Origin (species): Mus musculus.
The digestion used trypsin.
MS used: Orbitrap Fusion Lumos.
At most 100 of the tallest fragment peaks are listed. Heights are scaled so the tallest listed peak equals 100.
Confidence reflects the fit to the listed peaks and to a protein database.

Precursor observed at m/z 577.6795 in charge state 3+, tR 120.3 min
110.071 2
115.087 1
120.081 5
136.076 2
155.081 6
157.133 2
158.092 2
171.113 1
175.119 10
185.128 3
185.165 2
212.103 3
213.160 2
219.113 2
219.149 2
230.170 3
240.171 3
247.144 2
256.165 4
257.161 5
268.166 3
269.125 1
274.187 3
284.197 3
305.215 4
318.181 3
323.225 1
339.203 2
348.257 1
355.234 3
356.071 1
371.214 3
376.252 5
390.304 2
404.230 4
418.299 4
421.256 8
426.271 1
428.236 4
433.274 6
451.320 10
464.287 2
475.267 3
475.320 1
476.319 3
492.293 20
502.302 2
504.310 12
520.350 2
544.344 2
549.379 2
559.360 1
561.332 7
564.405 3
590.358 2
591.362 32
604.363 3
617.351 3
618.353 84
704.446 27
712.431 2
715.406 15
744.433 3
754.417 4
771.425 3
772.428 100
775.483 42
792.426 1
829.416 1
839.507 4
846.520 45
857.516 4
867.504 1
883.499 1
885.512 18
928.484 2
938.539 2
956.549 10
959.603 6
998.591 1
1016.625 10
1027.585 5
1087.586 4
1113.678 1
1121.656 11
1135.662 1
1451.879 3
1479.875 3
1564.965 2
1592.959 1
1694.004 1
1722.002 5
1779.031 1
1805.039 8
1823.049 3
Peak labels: 120.081 imm. F, 155.081 int GP, 157.133 int LA-CO, 158.092 y1-NH3+, 171.113 int GL, 175.119 y1+, 185.128 int LA, 185.165 int LV-CO, 212.103 int GGP, 213.160 int LV, 219.113 int AF, 219.149 int FV-CO, 247.144 int FV, 256.165 int LAA, 257.161 y2-NH3+, 268.166 int PGL, 269.125 int GGPG, 274.187 y2+, 284.197 int ALV, 305.215 tag ion, 318.181 int VAF, 339.203 int PGLA, 348.257 a1+, 355.234 int AALV, 376.252 b1+, 404.230 y3-NH3+, 421.256 y3+, 433.274 b2+, 475.267 y4-NH3+, 476.319 a3+, 492.293 y4+, 504.310 b3+, 561.332 b4+, 590.358 a5+, 591.362 y5+, 618.353 b5+, 704.446 y6+, 715.406 b6+, 744.433 a7+, 754.417 b7-H2O+, 772.428 b7+, 775.483 y7+, 846.520 y8+, 857.516 a8+, 867.504 b8-H2O+, 885.512 b8+, 938.539 b9-H2O+, 956.549 b9+, 959.603 y9+, 1016.625 y10+, 1027.585 b10+, 1113.678 y11+
Leading candidate: (tmtpro)-AGAGGPGLAALVAFVR
Match probability: 99%
Elemental formula: C73[13C]7H132N20[15N]2O20 | Calculated monoisotopic mass: 1730.0164 Da | Protein's organism: Mus musculus | Neutral mass: 1730.017 Da